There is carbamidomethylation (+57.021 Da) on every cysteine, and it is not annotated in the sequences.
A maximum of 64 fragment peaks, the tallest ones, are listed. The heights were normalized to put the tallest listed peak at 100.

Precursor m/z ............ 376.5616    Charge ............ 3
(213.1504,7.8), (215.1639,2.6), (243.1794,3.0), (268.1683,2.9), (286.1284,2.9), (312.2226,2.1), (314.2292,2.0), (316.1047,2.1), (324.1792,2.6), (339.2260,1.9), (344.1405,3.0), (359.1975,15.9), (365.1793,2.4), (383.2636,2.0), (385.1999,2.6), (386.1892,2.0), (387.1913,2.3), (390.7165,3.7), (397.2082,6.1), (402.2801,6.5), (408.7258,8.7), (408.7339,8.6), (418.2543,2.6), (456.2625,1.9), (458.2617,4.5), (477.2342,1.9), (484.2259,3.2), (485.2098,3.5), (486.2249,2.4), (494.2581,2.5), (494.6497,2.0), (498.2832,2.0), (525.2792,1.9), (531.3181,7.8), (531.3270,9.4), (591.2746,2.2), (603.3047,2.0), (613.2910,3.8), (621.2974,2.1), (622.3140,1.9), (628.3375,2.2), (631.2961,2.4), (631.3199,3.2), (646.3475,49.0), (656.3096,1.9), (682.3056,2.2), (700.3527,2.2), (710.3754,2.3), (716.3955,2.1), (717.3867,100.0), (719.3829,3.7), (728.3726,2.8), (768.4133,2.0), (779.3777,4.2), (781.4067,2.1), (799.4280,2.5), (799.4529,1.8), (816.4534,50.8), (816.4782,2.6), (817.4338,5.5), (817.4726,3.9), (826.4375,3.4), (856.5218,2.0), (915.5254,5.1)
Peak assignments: {"y(3) +VKR": 402.2801, "y(4) +E": 531.3270, "y(5) +D": 646.3475, "y(6) +A": 717.3867, "y(6)^2+": 359.1975, "y(7) +V": 816.4534, "y(7)^2+": 408.7339, "y(8) +V": 915.5254, "y(8)^2+": 458.2617, "b(3) +VLV": 312.2226, "y(5)-H2O": 628.3375, "y(6)-NH3": 700.3527, "y(7)-NH3": 799.4280, "int LVVA": 383.2636}
ID: VLVVADEVKR
Confidence in the match: 0.99
PTMs: none
Formula: C50H90N14O15
Precursor mass error: -7.1 ppm
Share of listed intensity explained: 63%
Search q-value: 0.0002
Source protein: Acetate--CoA ligase (NEF87_005086, A0ABY6HZQ2)
Residues: 187-196
Protein's organism: Candidatus Lokiarchaeum
Measured neutral mass: 1126.663 Da
Stretches of unproven order: V1-L2, V8-R10

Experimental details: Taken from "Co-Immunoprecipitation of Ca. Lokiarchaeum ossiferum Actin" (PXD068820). Organism of origin: Candidatus Lokiarchaeum ossiferum. The proteins were cleaved with trypsin. Acquired on timsTOF HT.